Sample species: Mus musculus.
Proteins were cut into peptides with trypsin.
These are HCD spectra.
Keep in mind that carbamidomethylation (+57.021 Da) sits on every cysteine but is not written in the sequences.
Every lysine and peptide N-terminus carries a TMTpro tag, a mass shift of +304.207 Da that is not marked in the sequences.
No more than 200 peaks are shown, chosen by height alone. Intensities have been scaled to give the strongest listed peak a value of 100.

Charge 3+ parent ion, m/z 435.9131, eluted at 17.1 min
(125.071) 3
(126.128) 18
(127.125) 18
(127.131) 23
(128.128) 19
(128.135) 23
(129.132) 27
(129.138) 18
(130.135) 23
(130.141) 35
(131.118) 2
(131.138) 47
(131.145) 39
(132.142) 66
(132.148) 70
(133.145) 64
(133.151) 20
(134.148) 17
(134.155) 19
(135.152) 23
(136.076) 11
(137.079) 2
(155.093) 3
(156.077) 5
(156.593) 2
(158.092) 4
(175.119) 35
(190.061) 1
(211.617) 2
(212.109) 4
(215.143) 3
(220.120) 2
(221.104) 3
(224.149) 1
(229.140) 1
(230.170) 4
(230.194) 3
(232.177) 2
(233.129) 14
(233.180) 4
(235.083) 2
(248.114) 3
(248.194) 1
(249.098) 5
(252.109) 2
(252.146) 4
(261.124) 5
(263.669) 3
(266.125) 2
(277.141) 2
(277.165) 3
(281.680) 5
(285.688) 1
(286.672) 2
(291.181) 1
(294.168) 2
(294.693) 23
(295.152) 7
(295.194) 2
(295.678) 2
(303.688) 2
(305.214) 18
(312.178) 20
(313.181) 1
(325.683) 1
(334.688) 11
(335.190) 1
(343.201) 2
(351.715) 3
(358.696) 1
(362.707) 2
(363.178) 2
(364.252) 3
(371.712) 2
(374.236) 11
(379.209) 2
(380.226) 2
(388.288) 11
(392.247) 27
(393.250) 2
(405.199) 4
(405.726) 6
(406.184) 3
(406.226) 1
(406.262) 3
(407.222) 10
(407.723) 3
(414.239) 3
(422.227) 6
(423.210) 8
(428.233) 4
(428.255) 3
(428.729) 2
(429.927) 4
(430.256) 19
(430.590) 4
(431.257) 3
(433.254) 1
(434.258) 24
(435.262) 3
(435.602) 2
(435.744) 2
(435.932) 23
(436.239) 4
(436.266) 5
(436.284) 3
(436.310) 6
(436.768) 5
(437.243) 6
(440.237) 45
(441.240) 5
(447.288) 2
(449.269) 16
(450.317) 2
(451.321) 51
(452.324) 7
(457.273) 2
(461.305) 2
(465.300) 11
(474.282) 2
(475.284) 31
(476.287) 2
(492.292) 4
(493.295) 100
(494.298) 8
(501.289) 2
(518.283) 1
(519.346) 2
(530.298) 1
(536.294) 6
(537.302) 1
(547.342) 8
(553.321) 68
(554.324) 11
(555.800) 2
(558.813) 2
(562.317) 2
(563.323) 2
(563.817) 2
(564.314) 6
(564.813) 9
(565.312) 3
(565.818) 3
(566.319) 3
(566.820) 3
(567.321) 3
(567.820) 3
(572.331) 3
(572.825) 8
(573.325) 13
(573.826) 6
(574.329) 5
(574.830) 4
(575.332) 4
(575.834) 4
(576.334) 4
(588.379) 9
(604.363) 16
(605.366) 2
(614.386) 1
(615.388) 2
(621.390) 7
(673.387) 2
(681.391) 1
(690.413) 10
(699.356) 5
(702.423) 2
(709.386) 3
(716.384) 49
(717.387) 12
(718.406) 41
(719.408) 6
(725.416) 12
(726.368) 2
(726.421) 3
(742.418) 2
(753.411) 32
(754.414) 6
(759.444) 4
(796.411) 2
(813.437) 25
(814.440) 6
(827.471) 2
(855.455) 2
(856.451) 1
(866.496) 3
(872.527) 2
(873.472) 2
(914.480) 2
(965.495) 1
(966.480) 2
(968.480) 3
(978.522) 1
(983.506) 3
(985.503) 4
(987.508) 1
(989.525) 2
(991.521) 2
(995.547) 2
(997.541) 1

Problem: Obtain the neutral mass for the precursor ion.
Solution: 1304.717 Da; that is (m/z − 1.00728) times 3.

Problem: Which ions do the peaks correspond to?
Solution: 175.119 = y1 +R | 312.178 = y2 +H | 156.593 = y2(2+) | 440.237 = y3 +Q | 553.321 = y4 +L | 277.165 = y4(2+) | 716.384 = y5 +Y | 358.696 = y5(2+) | 813.437 = y6 +P | 407.222 = y6(2+) | 914.480 = y7 +T | 392.247 = b1 +S | 493.295 = b2 +T | 753.411 = b4 +PY | 866.496 = b5 +L | 158.092 = y1-NH3 | 294.168 = y2-H2O | 295.152 = y2-NH3 | 422.227 = y3-H2O | 423.210 = y3-NH3 | 212.109 = y3-NH3(2+) | 536.294 = y4-NH3 | 699.356 = y5-NH3 | 796.411 = y6-NH3 | 475.284 = b2-H2O | 364.252 = a1 | 465.300 = a2 | 725.416 = a4 | 233.129 = int. PY-CO | 261.124 = int. PY | 266.125 = int. QH | 379.209 = int. LQH | 136.076 = imm(Y) | 305.214 = intact tag | 126.128 = reporter | 127.125 = reporter | 127.131 = reporter | 128.128 = reporter | 128.135 = reporter | 129.132 = reporter | 129.138 = reporter | 130.135 = reporter | 130.141 = reporter | 131.138 = reporter | 131.145 = reporter | 132.142 = reporter | 132.148 = reporter | 133.145 = reporter | 133.151 = reporter | 134.148 = reporter | 134.155 = reporter | 135.152 = reporter | 137.079 = imm(Y) 13C | 313.181 = y2 13C | 393.250 = b1 13C | 407.723 = y6(2+) 13C | 441.240 = y3 13C | 476.287 = b2-H2O 13C | 494.298 = b2 13C | 537.302 = y4-NH3 13C | 554.324 = y4 13C | 717.387 = y5 13C | 726.421 = a4 13C | 754.414 = b4 13C | 814.440 = y6 13C

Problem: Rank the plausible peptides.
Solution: STPYLQHR (99%)

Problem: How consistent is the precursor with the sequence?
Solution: Calculation gives m/z 435.9127, hence an error of +1.0 ppm.